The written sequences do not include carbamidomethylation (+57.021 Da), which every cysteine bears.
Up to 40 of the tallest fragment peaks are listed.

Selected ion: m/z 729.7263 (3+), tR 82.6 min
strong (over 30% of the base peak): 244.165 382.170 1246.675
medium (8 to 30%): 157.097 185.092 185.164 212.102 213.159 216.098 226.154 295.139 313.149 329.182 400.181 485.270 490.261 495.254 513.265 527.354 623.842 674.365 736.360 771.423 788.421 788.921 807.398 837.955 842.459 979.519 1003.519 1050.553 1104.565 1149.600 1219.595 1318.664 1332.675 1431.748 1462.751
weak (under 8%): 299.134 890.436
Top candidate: SPNTIVLDTPVAHAEDLGLPK (0.99)
Modified residues: none; Molecular formula: C97H159N25O32; Calculated monoisotopic mass: 2186.1583 Da; Precursor mass error: -0.6 ppm; Source protein: phosphoenolpyruvate carboxykinase (ATP) (IGS65_001645, A0AAX1K3W5); Location: 51-71; Species: Streptococcus mutans; Observed mass: 2186.157 Da; Order not shown by the fragments: S1-P2, P10-V11, E15-D16, L17-L19, P20-K21
Annotated peaks:
  244.165 y2
  527.354 y5
  771.423 y7
  842.459 y8
  979.519 y9
  490.261 y9(2+)
  1050.553 y10
  1246.675 y12
  623.842 y12(2+)
  674.365 y13(2+)
  1462.751 y14
  788.421 y15(2+)
  837.955 y16(2+)
  185.092 b2
  299.134 b3
  400.181 b4
  513.265 b5
  226.154 y2-H2O
  382.170 b4-H2O
  495.254 b5-H2O
  157.097 a2
  485.270 a5
  185.164 int IV-CO
  212.102 int PN
  213.159 int IV
  216.098 int NT
  295.139 int PNT-H2O
  313.149 int PNT
  329.182 int NTI
  788.921 y15(2+) M+1

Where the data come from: Sample origin: Streptococcus mutans serotype C. Sample details: material: cytoplasmic membrane; medium: Terleckyj defined medium; genotype: srtA deletion. The proteins underwent trypsin digestion. The measurements were made on Q Exactive HF.